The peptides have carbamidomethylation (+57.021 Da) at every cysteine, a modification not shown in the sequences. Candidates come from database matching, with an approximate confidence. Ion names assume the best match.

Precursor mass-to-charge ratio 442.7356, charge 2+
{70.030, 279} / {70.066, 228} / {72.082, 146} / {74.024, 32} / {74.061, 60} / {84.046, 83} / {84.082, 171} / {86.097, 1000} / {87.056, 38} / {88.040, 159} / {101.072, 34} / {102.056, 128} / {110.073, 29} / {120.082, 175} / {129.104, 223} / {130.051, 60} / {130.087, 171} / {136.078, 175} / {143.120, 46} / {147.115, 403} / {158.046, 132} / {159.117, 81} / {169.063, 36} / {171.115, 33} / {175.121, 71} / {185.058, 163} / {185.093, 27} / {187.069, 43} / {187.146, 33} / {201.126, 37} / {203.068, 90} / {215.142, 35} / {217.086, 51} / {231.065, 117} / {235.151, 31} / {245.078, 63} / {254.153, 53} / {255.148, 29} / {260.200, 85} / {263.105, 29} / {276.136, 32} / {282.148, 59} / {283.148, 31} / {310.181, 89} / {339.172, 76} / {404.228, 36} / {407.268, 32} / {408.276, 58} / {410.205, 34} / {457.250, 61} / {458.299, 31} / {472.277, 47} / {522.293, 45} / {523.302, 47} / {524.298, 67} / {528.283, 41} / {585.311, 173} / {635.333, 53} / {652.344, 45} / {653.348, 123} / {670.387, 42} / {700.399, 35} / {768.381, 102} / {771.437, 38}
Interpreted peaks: y1 = 147.115, y2 = 310.181, y3 = 457.250, y4 = 528.283, y5 = 585.311, y1-H2O = 129.104, y1-NH3 = 130.087, b2-H2O = 169.063, b3-H2O = 282.148, b4-H2O = 339.172, b5-H2O = 410.205, a1 = 102.056, int GL-CO = 143.120, int GL = 171.115, int GAF = 276.136, imm(E-H2O) = 84.046, imm(K-NH3) = 84.082, imm(L/I) = 86.097, imm(F) = 120.082, imm(Y) = 136.078
Peptide call: EGLGAFYK
Confidence: firm
Mods: none
Calculated mass: 883.4440 Da
Precursor error: +14.3 ppm
Share of listed intensity explained: 51%
Bonds covered: 5 of 7
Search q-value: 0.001
Protein: Mitochondrial adenyl nucleotide antiporter SLC25A24 (SLC25A24, Q6NUK1)
Position in protein: 338-345
Taxon: Homo sapiens
Precursor neutral mass: 883.457 Da
Residues the ladder does not order: E1-L3

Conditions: Taxon: Homo sapiens. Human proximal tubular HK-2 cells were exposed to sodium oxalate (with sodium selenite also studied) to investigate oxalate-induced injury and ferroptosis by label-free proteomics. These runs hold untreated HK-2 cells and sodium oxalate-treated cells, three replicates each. Conditions of this sample: strain: HK-2; material: cells; treatment: sodium oxalate. Digestion enzyme: trypsin. Instrument: Q Exactive; fragmentation: HCD.